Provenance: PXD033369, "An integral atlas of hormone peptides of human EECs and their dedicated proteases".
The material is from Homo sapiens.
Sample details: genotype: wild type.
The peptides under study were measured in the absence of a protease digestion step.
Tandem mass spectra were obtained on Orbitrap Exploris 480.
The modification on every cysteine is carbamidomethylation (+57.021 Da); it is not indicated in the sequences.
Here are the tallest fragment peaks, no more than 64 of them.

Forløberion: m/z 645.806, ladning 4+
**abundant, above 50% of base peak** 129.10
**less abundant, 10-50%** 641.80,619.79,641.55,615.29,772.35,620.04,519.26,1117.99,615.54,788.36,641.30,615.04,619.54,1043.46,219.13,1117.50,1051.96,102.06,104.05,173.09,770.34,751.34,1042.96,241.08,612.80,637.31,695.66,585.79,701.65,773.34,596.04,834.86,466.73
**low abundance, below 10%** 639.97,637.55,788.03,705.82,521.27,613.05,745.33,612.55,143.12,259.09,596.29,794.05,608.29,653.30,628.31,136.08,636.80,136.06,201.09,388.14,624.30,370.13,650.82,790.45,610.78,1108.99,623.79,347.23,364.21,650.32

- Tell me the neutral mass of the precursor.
  Neutral mass: 2579.195 Da; formula: (m/z − 1.00728) × 4.

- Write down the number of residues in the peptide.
  The peptide has 22 residues.

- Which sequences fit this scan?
  AEKRLEGQEEEEDNRDSSMKLS - 99%

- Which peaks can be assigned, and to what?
  102.06 imm. E, 104.05 imm. M, 173.09 a_2, 201.09 b_2, 219.13 y_2, 241.08 EE-H2O internal, 259.09 EE internal, 347.23 y_3, 364.21 b_6++, 370.13 EEE-H2O internal, 388.14 EEE internal, 519.26 y_9++, 521.27 b_9++, 585.79 b_10++, 641.30 y_11++, 641.55 parent-NH3++++, 641.80 b_11-NH3++, 650.32 b_11++, 650.82 b_11++ isotope, 701.65 b_18+++, 705.82 y_12++, 745.33 b_19+++, 751.34 y_19+++, 770.34 y_13++, 772.35 b_13++, 788.03 b_20+++, 794.05 y_20+++, 834.86 y_14++, 1042.96 b_18-H2O++, 1043.46 b_18-NH3++, 1051.96 b_18++, 1108.99 b_19-NH3++, 1117.50 b_19++, 1117.99 y_19-NH3++

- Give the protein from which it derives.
  Chromogranin-A (CHGA, P10645), residues 354 to 375.